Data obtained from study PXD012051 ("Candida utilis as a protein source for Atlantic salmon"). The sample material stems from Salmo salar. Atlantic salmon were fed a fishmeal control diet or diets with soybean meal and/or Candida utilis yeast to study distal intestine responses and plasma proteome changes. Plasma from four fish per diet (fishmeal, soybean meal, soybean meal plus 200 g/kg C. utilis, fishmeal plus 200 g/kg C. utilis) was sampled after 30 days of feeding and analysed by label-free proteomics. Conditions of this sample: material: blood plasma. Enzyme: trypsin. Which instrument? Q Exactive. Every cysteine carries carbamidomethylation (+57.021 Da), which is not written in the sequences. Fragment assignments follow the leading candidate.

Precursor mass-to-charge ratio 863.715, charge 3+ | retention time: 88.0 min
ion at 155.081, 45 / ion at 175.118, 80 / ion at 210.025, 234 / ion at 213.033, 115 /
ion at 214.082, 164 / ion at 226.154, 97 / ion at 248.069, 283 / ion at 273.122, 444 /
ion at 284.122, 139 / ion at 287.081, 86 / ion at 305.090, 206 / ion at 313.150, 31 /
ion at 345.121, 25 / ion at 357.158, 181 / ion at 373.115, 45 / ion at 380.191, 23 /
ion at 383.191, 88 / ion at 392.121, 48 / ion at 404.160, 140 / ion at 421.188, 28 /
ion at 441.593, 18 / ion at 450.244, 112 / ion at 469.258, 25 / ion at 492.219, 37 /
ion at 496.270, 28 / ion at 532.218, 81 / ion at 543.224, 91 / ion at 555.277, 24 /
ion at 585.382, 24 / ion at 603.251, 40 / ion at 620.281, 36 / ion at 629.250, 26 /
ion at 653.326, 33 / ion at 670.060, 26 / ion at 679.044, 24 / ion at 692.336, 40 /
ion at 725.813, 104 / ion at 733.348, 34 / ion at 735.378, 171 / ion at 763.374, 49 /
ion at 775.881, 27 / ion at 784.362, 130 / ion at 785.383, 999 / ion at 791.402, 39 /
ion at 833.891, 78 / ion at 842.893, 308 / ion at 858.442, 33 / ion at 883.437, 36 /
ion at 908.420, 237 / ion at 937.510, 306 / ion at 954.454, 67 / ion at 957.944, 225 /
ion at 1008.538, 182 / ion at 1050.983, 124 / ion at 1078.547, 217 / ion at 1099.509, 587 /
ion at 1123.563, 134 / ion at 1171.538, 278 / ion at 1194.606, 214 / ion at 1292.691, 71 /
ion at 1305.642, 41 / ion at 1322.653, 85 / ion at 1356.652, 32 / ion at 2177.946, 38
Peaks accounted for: 175.12 -> y1 +R | 450.24 -> y4 +FGA | 735.38 -> y7 +GVE | 1078.55 -> y10 +LTE | 1356.65 -> y12 +YD | 785.38 -> y14++ +GR | 842.89 -> y15++ +N[Deamidated] | 908.42 -> y16++ +M | 957.94 -> y17++ +V | 1050.98 -> y19++ +GE | 1099.51 -> y20++ +P | 1171.54 -> y22++ +GS | 248.07 -> b2 +SC | 305.09 -> b3 +G | 392.12 -> b4 +S | 833.89 -> y15-H2O++ | 287.08 -> b3-H2O | 155.08 -> internal PG | 284.12 -> internal PGE | 383.19 -> internal PGEV | 492.22 -> internal N[Deamidated]GRY
Peptide call: SCGSPGEVMN[Deamidated]GRYDLTEGVEFGAR
Match probability: 99%
Modified residues: deamidation on N10
Elemental formula: C107H165N31O40S2
Calculated mass: 2588.1272 Da
Intensity explained: 55%
Cleavages seen: 13 of 23
Protein match: C4b-binding protein alpha chain-like isoform X1 (LOC106612146, A0ABM3FA09)
Residues: 90-113
Observed mass: 2588.123 Da